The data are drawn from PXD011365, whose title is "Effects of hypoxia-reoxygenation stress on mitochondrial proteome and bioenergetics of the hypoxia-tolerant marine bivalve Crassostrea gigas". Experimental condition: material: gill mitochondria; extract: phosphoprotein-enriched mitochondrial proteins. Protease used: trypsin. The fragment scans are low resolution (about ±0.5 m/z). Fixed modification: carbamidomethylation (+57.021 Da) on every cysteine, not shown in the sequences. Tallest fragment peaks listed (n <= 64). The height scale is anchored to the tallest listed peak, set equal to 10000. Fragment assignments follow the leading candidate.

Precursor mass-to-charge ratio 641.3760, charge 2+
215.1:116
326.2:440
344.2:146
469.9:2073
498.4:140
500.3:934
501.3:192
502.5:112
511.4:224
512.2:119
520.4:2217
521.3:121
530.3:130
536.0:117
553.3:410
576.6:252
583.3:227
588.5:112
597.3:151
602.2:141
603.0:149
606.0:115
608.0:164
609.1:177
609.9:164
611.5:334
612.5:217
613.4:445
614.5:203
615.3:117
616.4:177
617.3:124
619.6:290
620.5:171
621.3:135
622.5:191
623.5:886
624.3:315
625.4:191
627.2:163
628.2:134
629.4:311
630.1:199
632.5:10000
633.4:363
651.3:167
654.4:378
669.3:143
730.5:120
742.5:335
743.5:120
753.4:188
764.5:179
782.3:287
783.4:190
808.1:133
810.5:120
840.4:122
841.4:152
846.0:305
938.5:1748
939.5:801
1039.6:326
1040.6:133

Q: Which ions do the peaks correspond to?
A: 500.3 -> y4; 613.4 -> y5 +I; 742.5 -> y6 +E; 938.5 -> y8 +PV; 469.9 -> y8^2+; 1039.6 -> y9 +T; 520.4 -> y9^2+; 782.3 -> b7; 511.4 -> y9-H2O^2+; 326.2 -> b3-H2O; 632.5 -> p-H2O^2+; 501.3 -> y4 isotope; 614.5 -> y5 isotope; 743.5 -> y6 isotope; 783.4 -> b7 isotope; 939.5 -> y8 isotope; 1040.6 -> y9 isotope

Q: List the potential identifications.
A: EITPVEIPQKK
ID confidence: high

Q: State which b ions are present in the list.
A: b7.